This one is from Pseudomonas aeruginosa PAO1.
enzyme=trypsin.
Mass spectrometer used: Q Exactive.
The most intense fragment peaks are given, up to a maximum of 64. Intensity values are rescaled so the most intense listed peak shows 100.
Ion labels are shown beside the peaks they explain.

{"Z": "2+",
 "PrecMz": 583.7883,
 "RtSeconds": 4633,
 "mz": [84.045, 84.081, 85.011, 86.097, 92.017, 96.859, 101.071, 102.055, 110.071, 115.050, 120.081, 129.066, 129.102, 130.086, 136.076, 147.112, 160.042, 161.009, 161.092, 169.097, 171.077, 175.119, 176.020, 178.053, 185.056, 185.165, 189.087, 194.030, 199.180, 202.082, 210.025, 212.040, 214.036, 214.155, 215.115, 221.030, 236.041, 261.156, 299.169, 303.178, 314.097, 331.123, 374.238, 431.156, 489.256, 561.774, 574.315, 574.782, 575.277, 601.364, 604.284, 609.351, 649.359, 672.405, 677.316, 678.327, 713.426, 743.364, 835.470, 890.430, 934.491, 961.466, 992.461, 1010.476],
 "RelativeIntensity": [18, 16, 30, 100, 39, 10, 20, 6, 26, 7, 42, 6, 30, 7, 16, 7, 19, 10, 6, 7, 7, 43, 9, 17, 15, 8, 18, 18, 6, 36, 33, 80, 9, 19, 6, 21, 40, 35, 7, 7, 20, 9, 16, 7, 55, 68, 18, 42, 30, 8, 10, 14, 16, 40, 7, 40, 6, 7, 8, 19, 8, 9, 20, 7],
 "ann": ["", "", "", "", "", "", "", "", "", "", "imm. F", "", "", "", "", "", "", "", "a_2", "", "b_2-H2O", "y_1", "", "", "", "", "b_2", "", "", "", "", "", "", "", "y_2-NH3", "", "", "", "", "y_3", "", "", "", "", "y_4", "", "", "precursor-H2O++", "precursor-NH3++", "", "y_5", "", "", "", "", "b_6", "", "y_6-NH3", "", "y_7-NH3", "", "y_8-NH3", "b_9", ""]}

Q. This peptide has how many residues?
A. Residues: 10.

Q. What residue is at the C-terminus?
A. The residue is arginine (R).

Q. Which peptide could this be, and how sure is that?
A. TSAFRDWAGR 99%
Probable second peptide in the scan: SNEYANLIGGK/2 at m/z 583.30, with y_1 147.112, b_2 202.082, y_3 261.156, b_3 331.123, y_4 374.238, y_6 601.364, y_7 672.405, y_8 835.470